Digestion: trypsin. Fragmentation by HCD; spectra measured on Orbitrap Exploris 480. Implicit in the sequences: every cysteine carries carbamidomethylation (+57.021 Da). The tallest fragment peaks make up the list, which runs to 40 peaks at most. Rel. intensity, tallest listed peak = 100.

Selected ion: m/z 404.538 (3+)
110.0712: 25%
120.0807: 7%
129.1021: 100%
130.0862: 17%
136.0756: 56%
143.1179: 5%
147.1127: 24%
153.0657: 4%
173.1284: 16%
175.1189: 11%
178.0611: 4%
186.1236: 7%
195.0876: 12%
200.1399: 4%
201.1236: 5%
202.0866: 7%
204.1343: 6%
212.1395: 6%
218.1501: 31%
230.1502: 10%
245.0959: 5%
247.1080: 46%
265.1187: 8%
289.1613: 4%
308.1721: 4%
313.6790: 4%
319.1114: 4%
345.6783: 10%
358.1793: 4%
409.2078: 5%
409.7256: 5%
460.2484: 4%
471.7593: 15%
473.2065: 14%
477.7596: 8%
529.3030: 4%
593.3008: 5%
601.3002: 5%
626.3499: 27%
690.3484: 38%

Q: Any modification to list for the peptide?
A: Yes (oxidation on M6).

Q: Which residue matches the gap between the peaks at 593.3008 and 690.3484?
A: The observed gap, 97.0476, agrees with the residue mass of proline (P), 97.0528.

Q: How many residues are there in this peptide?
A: A total of 10 residues.

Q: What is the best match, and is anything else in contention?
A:
1. EYTKPM[+15.9949]LDAK [0.99]

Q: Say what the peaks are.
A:
ion	m/z
y1-H2O	129.1021
imm. Y	136.0756
y6	690.3484
y2	218.1501
y6-CH4SO	626.3499
y1	147.1127
y1-NH3	130.0862
int(PM[+15.9949]LD)	473.2065
y6^2	345.6783
a2	265.1187
b5-H2O	601.3002
y7^2	409.7256
y2-NH3	201.1236
y5	593.3008
y2-H2O	200.1399
y8^2	460.2484
y6-CH4SO^2	313.6790
int(PM[+15.9949]L)	358.1793